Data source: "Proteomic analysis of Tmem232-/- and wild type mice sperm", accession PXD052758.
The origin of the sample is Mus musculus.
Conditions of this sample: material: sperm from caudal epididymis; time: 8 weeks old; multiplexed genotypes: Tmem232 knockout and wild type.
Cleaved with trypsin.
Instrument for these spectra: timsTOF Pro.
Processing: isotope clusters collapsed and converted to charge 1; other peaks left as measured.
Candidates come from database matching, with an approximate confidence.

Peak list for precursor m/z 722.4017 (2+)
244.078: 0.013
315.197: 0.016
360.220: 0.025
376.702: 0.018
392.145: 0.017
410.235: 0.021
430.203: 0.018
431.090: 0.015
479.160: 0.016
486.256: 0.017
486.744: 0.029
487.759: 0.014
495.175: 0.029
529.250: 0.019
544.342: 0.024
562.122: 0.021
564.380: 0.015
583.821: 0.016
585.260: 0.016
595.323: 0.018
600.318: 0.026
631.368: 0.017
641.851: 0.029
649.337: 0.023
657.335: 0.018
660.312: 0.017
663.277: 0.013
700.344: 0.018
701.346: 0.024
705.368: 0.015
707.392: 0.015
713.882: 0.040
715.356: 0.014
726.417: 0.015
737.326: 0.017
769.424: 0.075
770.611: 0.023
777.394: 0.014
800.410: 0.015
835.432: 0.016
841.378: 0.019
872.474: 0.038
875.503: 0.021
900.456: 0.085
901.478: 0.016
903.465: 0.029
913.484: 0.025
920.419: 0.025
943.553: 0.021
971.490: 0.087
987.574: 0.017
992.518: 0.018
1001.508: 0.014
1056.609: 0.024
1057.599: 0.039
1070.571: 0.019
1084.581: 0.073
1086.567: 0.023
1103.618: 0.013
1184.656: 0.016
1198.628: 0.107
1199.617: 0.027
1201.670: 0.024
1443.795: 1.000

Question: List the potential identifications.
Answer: SRPVESIMALNVK
Estimated probability: 0.99
Could also be: n/a

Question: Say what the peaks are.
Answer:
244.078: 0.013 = ?
315.197: 0.016 = ?
360.220: 0.025 = y3
376.702: 0.018 = b7-NH3++
392.145: 0.017 = ?
410.235: 0.021 = ?
430.203: 0.018 = ?
431.090: 0.015 = ?
479.160: 0.016 = ?
486.256: 0.017 = b9++
486.744: 0.029 = ?
487.759: 0.014 = ?
495.175: 0.029 = ?
529.250: 0.019 = ?
544.342: 0.024 = y5
562.122: 0.021 = ?
564.380: 0.015 = ?
583.821: 0.016 = ?
585.260: 0.016 = ?
595.323: 0.018 = ?
600.318: 0.026 = ?
631.368: 0.017 = ?
641.851: 0.029 = ?
649.337: 0.023 = ?
657.335: 0.018 = ?
660.312: 0.017 = ?
663.277: 0.013 = ?
700.344: 0.018 = ?
701.346: 0.024 = ?
705.368: 0.015 = ?
707.392: 0.015 = ?
713.882: 0.040 = precursor-NH3++
715.356: 0.014 = ?
726.417: 0.015 = ?
737.326: 0.017 = ?
769.424: 0.075 = b7
770.611: 0.023 = ?
777.394: 0.014 = ?
800.410: 0.015 = ?
835.432: 0.016 = ?
841.378: 0.019 = ?
872.474: 0.038 = ?
875.503: 0.021 = y8
900.456: 0.085 = b8
901.478: 0.016 = ?
903.465: 0.029 = ?
913.484: 0.025 = ?
920.419: 0.025 = ?
943.553: 0.021 = ?
971.490: 0.087 = b9
987.574: 0.017 = ?
992.518: 0.018 = ?
1001.508: 0.014 = ?
1056.609: 0.024 = ?
1057.599: 0.039 = ?
1070.571: 0.019 = ?
1084.581: 0.073 = b10
1086.567: 0.023 = y10-NH3
1103.618: 0.013 = y10
1184.656: 0.016 = ?
1198.628: 0.107 = b11
1199.617: 0.027 = ?
1201.670: 0.024 = ?
1443.795: 1.000 = precursor

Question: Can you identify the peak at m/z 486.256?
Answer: The peak at m/z 486.256 comes from b9++, that is, the first 9 residues (SRPVESIMA), charge 2+.

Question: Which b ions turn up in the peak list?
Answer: b7, b8, b9, b10 and b11.

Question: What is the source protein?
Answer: Cilia-and flagella-associated protein 96 (Cfap96, Q3U1D9), residues 282 to 294.

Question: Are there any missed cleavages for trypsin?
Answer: Zero.